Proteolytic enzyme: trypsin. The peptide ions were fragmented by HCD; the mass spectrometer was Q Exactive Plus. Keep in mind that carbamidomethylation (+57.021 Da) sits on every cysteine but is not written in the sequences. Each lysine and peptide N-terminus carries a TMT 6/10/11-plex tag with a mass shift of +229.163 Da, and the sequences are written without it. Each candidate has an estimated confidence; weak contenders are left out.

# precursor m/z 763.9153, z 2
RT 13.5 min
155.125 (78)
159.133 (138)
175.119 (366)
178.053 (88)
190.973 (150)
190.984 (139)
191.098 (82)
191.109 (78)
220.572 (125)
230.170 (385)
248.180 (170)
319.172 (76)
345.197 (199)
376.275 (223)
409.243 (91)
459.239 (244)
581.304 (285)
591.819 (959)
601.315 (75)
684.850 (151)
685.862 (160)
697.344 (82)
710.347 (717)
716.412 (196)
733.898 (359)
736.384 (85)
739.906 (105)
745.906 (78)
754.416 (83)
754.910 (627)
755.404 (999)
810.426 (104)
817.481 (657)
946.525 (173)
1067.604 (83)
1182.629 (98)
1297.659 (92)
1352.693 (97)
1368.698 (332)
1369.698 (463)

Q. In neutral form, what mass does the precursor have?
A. With 1.00728 as the proton mass, (m/z − 1.00728) × 2 = 1525.816 Da.

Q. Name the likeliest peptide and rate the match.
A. DKDEVYGSR (firm)

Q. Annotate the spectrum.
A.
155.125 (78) ?
159.133 (138) ?
175.119 (366) y1
178.053 (88) ?
190.973 (150) ?
190.984 (139) ?
191.098 (82) ?
191.109 (78) ?
220.572 (125) ?
230.170 (385) intact tag
248.180 (170) ?
319.172 (76) y3
345.197 (199) b1
376.275 (223) ?
409.243 (91) ?
459.239 (244) ?
581.304 (285) y5
591.819 (959) y8++
601.315 (75) ?
684.850 (151) ?
685.862 (160) ?
697.344 (82) ?
710.347 (717) y6
716.412 (196) ?
733.898 (359) ?
736.384 (85) ?
739.906 (105) ?
745.906 (78) ?
754.416 (83) ?
754.910 (627) precursor-H2O++
755.404 (999) precursor-NH3++
810.426 (104) ?
817.481 (657) b3
946.525 (173) b4
1067.604 (83) ?
1182.629 (98) y8
1297.659 (92) ?
1352.693 (97) ?
1368.698 (332) ?
1369.698 (463) ?

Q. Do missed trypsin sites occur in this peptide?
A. n = 1; after K2.

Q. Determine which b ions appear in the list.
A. b1, b3 and b4.